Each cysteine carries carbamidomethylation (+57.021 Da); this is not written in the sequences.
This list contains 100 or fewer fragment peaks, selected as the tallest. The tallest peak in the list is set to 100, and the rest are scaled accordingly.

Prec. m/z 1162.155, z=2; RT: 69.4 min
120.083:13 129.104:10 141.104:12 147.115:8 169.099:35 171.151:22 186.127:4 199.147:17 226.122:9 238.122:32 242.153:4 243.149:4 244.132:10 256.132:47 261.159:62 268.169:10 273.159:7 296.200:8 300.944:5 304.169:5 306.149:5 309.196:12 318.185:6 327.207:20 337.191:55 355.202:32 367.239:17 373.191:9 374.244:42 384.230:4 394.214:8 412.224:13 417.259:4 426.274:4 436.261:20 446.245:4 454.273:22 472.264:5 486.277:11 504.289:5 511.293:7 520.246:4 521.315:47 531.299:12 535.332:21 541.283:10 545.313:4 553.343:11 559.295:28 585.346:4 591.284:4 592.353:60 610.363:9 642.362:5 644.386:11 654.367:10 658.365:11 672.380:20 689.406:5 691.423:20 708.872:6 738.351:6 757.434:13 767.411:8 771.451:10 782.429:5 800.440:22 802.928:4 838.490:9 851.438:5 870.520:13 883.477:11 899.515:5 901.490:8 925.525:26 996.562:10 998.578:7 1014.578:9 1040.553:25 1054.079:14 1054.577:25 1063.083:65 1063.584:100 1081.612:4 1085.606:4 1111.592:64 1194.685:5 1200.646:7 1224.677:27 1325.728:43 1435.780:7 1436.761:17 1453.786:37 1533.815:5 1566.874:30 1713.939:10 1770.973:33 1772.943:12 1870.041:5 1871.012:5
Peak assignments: 147.115 = y1, 261.159 = y2, 374.244 = y3, 521.315 = y4, 592.353 = y5, 691.423 = y6, 838.490 = y7, 925.525 = y8, 1040.553 = y9, 1111.592 = y10, 1224.677 = y11, 1325.728 = y12, 1453.786 = y13, 1566.874 = y14, 1713.939 = y15, 1770.973 = y16, 1870.041 = y17, 1063.083 = y20^2+, 199.147 = b2, 296.200 = b3, 367.239 = b4, 454.273 = b5, 553.343 = b6, 610.363 = b7, 757.434 = b8, 870.520 = b9, 998.578 = b10, 129.104 = y1-18, 243.149 = y2-18, 244.132 = y2-17, 504.289 = y4-17, 654.367 = y12-18^2+, 1435.780 = y13-18, 1436.761 = y13-17, 1054.079 = y20-18^2+, 1054.577 = y20-17^2+, 436.261 = b5-18, 535.332 = b6-18, 1081.612 = b11-18, 171.151 = a2, 426.274 = a5, 141.104 = internal PA-28, 169.099 = internal PA, 238.122 = internal PAS-18, 242.153 = internal LQ, 256.132 = internal PAS, 268.169 = internal VPA, 304.169 = internal VGF, 318.185 = internal GFL, 355.202 = internal VPAS, 412.224 = internal PASVG, 446.245 = internal GFLQ, 559.295 = internal PASVGF, 120.083 = imm(F), 1063.584 = y20^2+ M+1
Putative IDs:
1. VVPASVGFLQTIADSFVAFINK (99%)
Modified residues: none; Chemical formula: C110H171N25O30; Matched intensity: 76%; Backbone bonds with an ion: 20 of 21; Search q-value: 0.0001; Species: Carnobacterium maltaromaticum

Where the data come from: The sample was digested using trypsin. Fragmentation by HCD; spectra measured on Q Exactive HF-X.